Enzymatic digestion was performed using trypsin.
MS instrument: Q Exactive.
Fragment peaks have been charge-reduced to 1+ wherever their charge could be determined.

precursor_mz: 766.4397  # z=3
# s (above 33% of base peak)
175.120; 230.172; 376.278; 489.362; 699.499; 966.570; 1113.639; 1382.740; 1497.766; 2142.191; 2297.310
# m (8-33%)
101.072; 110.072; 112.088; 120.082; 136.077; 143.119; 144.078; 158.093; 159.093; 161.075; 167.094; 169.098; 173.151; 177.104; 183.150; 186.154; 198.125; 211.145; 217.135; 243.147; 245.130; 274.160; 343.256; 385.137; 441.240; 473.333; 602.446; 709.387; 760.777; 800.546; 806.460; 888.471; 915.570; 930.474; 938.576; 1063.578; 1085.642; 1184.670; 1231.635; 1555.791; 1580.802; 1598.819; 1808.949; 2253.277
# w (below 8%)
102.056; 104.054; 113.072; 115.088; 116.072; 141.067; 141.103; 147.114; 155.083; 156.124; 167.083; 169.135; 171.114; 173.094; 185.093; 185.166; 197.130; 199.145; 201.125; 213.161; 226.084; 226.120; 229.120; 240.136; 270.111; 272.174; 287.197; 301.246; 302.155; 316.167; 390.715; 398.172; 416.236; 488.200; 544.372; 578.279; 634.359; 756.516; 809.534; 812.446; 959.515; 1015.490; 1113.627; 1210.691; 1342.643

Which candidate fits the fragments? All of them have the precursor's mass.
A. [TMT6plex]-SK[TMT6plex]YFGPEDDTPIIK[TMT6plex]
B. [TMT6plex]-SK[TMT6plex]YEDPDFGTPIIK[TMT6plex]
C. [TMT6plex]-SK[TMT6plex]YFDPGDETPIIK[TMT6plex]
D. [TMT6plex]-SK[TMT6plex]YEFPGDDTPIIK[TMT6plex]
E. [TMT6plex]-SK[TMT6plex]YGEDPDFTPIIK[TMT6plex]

D, namely [TMT6plex]-SK[TMT6plex]YEFPGDDTPIIK[TMT6plex]. Matched b and y ions per candidate: 11 for A, 9 for B, 8 for C, 15 for D and 8 for E.

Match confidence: high, 99%
Marked peaks: 376.278 y1; 489.362 y2; 602.446 y3; 699.499 y4; 800.546 y5; 915.570 y6; 1184.670 y9; 966.570 b4; 1113.639 b5; 1210.691 b6; 634.359 b7^2+; 1382.740 b8; 1497.766 b9; 1598.819 b10; 1808.949 b12; 1580.802 b10-18; 809.534 a3; 938.576 a4; 1085.642 a5; 2297.310 prec; 155.083 int(PG); 183.150 int(PI-28); 211.145 int(PI); 217.135 int(FP-28); 245.130 int(FP); 270.111 int(PGD); 385.137 int(PGDD); 102.056 E immonium; 120.082 F immonium; 136.077 Y immonium; 230.172 whole tag